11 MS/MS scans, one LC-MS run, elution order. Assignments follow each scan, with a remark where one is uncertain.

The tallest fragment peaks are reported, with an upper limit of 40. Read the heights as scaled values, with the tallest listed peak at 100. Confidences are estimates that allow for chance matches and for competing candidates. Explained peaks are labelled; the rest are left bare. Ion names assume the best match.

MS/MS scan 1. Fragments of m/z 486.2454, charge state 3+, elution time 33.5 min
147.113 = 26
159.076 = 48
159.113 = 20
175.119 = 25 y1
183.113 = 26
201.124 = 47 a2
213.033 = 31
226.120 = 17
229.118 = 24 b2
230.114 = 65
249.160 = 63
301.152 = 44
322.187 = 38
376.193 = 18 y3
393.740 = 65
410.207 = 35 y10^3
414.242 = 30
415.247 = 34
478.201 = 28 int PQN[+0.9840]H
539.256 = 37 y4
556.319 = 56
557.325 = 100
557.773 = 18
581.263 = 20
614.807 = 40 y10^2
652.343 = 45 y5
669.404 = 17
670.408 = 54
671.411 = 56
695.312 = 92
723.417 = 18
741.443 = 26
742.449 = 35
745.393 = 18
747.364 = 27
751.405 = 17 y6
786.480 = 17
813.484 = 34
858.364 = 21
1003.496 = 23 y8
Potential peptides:
- LDPQN[+0.9840]HVLYSNR, probability 0.90
Elemental formula: C63H97N19O21; Bonds covered: 7 of 11; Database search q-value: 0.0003

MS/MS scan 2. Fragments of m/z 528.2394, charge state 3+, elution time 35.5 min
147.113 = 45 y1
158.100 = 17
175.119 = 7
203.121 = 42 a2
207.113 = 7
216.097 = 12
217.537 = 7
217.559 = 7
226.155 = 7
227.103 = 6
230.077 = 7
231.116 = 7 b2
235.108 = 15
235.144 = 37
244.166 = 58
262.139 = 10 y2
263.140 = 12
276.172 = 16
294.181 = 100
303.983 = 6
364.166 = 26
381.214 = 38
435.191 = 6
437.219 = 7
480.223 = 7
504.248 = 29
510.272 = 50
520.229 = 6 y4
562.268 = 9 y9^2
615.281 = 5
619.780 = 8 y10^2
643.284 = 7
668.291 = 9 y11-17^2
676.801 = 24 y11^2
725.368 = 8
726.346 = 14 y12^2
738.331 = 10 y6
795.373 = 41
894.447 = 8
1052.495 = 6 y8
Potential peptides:
- MVNDAEK[+57.0215]FAEEDK, probability 0.70

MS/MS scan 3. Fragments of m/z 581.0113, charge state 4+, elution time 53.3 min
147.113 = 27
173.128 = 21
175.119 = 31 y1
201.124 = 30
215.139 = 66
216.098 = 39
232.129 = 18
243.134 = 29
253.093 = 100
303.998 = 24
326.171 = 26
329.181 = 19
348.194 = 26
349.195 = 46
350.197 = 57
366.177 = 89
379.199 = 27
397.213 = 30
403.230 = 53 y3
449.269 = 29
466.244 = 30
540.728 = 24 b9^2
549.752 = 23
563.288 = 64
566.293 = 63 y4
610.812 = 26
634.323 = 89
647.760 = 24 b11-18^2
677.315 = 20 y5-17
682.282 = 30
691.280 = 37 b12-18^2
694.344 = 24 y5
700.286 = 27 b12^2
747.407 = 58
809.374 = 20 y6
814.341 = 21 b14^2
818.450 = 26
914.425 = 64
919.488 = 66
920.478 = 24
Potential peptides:
- FQSSHH[+57.0215]PSDMTSLDQYVER, probability 0.15
- FQSSH[+57.0215]HPSDMTSLDQYVER, probability 0.15
Same sequence; the site is what is uncertain.

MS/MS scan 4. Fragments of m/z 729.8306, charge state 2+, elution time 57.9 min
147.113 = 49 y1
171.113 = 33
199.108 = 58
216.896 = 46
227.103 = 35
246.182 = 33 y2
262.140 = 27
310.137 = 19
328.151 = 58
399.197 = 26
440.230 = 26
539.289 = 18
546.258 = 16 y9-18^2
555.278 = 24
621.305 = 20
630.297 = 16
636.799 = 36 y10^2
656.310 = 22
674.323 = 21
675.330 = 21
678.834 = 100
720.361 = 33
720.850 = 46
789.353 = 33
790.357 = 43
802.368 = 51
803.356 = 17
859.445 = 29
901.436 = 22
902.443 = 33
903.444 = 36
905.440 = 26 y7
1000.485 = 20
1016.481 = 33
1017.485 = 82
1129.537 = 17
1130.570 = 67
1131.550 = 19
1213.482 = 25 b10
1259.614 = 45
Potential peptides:
- GEYGFHEYTEVK, probability 0.65

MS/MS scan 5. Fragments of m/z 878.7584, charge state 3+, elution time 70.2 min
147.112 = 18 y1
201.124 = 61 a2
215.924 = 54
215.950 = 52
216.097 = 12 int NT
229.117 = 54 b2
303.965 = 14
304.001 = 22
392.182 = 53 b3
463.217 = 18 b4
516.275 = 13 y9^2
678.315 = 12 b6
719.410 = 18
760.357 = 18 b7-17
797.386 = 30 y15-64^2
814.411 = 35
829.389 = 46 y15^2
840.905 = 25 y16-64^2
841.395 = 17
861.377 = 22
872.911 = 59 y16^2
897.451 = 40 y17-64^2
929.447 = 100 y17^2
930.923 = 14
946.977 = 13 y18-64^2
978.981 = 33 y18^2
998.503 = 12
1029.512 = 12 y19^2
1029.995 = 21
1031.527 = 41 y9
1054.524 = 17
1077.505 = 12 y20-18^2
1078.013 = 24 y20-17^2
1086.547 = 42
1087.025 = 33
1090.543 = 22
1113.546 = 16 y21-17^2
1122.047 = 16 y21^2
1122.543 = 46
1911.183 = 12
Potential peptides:
- DLYANTVLSGGTTM[+15.9949]YP[+15.9949]GIADRMQK, probability 0.30
- DLYANTVLSGGTTM[+15.9949]YPGIADRM[+15.9949]QK, probability 0.05
Same sequence; the site is what is uncertain.

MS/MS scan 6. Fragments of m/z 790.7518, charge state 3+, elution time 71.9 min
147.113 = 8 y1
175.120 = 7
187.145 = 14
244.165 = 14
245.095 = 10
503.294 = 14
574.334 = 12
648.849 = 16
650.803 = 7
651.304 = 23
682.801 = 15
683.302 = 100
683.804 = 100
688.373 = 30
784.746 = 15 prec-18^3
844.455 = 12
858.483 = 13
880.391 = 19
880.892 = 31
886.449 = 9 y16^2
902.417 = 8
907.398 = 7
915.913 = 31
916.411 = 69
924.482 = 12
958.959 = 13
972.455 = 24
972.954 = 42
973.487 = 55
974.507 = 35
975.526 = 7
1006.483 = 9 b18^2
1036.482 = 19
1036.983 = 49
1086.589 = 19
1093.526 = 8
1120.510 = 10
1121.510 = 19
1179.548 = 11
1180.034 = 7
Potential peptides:
- EKN[+0.9840]LLHVTDTGVGMTREELVK, probability 0.25

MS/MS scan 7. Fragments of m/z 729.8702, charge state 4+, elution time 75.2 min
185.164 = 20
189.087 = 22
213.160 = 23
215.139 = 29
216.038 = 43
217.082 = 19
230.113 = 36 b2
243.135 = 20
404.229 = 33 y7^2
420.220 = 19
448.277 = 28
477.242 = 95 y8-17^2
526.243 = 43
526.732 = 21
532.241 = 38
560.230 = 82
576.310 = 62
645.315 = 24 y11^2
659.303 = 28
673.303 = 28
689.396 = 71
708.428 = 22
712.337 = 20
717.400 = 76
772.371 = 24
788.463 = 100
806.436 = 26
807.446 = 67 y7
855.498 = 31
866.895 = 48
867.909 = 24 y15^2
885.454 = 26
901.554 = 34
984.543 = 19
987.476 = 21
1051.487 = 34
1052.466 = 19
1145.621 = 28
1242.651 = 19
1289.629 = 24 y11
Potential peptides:
- TQPLQHHNLLVC[+57.0215]SVN[+0.9840]GFYPGHIEVR, probability 0.55

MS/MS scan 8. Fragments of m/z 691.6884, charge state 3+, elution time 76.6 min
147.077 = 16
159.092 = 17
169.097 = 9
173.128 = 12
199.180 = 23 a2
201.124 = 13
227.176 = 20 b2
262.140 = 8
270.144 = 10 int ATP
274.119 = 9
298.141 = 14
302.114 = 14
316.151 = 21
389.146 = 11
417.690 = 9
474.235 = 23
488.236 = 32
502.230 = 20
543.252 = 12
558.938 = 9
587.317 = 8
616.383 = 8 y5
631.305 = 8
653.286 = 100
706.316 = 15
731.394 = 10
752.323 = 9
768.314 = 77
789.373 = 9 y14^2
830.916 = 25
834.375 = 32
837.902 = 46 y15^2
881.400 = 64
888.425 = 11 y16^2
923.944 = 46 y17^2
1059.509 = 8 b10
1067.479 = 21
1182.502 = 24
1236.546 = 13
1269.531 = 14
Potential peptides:
- ILATPPEEDAPSVDITNIR + a sodium ion in place of a proton (+21.982 Da) (site open), probability 0.40

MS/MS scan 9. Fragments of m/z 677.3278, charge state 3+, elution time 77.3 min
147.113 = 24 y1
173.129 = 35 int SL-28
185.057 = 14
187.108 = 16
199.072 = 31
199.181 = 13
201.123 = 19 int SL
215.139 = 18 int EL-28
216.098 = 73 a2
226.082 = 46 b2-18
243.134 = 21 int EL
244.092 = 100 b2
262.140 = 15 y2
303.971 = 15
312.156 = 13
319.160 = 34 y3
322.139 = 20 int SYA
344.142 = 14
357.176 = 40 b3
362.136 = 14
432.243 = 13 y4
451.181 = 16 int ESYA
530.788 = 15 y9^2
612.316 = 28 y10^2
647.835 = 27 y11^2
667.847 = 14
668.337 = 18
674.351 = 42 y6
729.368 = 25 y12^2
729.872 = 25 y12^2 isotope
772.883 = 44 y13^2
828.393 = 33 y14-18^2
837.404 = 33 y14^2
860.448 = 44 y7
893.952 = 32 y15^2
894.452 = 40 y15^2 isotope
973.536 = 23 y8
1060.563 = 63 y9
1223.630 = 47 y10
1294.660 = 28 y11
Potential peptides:
- NELESYAYSLK[+58.0055]NQIGDK, probability 0.75

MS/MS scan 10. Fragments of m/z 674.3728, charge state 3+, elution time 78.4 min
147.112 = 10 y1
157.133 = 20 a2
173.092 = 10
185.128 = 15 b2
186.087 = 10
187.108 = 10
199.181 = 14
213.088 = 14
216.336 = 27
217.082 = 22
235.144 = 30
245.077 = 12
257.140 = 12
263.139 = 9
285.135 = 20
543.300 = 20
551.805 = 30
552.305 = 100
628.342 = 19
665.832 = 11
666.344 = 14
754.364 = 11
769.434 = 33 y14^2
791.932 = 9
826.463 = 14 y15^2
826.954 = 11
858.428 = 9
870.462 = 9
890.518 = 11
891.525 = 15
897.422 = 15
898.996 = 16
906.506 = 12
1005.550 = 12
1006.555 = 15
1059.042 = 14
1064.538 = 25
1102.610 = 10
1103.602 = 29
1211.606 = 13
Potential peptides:
- ALGQNPTNAEVLK[+58.0055]VLGNPK, probability 0.30

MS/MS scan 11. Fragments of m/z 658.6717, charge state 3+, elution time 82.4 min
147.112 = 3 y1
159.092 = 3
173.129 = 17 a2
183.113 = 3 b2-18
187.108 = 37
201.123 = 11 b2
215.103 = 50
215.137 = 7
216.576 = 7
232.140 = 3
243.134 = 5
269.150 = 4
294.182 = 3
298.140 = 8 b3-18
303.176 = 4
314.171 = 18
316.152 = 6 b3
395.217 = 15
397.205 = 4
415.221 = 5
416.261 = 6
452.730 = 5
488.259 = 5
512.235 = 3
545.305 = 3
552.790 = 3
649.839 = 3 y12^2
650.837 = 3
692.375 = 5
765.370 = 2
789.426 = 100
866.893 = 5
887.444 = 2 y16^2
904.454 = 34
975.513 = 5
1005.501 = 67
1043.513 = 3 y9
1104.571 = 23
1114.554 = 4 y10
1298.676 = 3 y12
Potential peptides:
- TVDNFVALATGEK[+57.0215]GFGYK, probability 0.35

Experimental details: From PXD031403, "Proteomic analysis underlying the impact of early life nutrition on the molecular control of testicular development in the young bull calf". Species of origin: Bos taurus. Testis tissue homogenized, digested with PreOmics iST kit; label-free DDA on Q Exactive HF-X with M-Class UPLC, C18 column, 85 min gradient. Recorded for this sample: material: testes parenchyma. Protease used: trypsin. Note that fragmentation was by HCD.